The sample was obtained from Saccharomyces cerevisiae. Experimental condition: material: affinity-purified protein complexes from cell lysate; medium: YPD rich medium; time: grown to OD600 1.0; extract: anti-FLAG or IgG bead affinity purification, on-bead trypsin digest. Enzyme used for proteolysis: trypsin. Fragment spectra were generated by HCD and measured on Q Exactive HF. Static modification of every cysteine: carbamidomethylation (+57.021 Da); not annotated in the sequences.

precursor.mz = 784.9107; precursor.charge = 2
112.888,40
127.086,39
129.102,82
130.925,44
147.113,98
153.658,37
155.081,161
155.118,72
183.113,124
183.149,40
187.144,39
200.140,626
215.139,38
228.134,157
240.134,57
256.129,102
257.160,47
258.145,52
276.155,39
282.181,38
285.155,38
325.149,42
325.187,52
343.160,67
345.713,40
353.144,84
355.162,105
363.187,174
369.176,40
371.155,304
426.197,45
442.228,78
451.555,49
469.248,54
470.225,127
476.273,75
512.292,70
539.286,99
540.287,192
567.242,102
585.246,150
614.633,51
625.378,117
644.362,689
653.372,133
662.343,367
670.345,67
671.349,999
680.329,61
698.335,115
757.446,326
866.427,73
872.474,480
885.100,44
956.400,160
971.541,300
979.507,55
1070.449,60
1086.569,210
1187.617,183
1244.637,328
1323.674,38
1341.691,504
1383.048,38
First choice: NLPGTDVDLPALSEK
Confidence: very high, 99%
Formula: C68H113N17O25 | Monoisotopic mass: 1567.8094 Da | Mass error: -1.6 ppm | Cleavages seen: 12 of 14 | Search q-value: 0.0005 | Source protein: Pyruvate kinase 1 (CDC19, P00549) | Residues whose order the peaks leave open: N1-L2, P10-A11
Identified fragments: 147.113 [y1+]; 276.155 [y2+]; 363.187 [y3+]; 476.273 [y4+]; 644.362 [y6+]; 757.446 [y7+]; 872.474 [y8+]; 971.541 [y9+]; 1086.569 [y10+]; 1187.617 [y11+]; 1244.637 [y12+]; 1341.691 [y13+]; 671.349 [y13++]; 228.134 [b2+]; 325.187 [b3+]; 129.102 [y1-H2O+]; 258.145 [y2-H2O+]; 1323.674 [y13-H2O+]; 662.343 [y13-H2O++]; 680.329 [b7-NH3+]; 200.140 [a2+]; 127.086 [PG-CO internal]; 155.081 [PG internal]; 256.129 [PGT internal]; 282.181 [LPA internal]; 371.155 [PGTD internal]; 470.225 [PGTDV internal]